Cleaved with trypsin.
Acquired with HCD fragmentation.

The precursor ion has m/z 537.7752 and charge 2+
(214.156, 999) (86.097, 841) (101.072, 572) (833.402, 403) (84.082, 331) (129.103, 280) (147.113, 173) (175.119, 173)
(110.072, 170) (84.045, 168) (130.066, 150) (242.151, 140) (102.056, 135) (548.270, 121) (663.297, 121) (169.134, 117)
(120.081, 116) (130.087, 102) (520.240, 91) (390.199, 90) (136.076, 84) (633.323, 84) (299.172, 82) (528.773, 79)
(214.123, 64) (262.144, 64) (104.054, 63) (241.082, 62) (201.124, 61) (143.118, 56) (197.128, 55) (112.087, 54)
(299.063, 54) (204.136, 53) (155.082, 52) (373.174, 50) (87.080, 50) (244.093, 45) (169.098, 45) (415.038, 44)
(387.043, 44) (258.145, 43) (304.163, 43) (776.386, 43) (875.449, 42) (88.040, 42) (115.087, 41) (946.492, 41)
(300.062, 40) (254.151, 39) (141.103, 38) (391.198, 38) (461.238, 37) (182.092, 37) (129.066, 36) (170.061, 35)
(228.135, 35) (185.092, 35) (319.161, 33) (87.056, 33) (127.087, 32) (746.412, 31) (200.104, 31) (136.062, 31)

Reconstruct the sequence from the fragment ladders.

The uncharged mass of the precursor at m/z 537.7752 (2+) is 1073.536 Da.

Here is the y series, read from the C-terminus and starting from water plus a proton (19.018):
y1 147.113: +128.095 = K
y3 390.199: +243.086 = a mass that would fit D + Q, or E + N, or G + W
y4 461.238: +71.039 = A
y5 548.270: +87.032 = S
y6 663.297: +115.027 = D
y7 776.386: +113.089 = L/I
y8 833.402: +57.016 = G
y9 946.492: +113.090 = L/I
What is left from the last y ion to MH+: 128.05 = A with the terminal +57.02

b series read N-terminus first; origin at a proton (1.007):
b1 129.066: +128.059 = A with the terminal +57.02
b2 242.151: +113.085 = L/I
b3 299.172: +57.021 = G

From these steps alone: [Carbamidomethyl]-ALGLDSA[243.086]K. I and L are not distinguished.

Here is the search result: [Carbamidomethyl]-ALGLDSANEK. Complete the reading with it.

243.086: NE, 243.086 by calculation
Its calculated mass is 1073.535 Da, and the precursor gives 1073.536.

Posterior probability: 0.85
Identified fragments:
- 84.045: Imm-E-H2O
- 84.082: Imm-K-NH3
- 86.097: Imm-L/I
- 87.056: Imm-N
- 88.040: Imm-D
- 101.072: a1
- 102.056: Imm-E
- 129.066: b1
- 129.103: y1-H2O
- 130.087: y1-NH3
- 147.113: y1
- 214.156: a2
- 242.151: b2
- 244.093: int NE
- 258.145: y2-H2O
- 299.172: b3
- 373.174: y3-NH3
- 390.199: y3
- 461.238: y4
- 528.773: p-H2O^2+
- 548.270: y5
- 663.297: y6
- 776.386: y7
- 833.402: y8
- 946.492: y9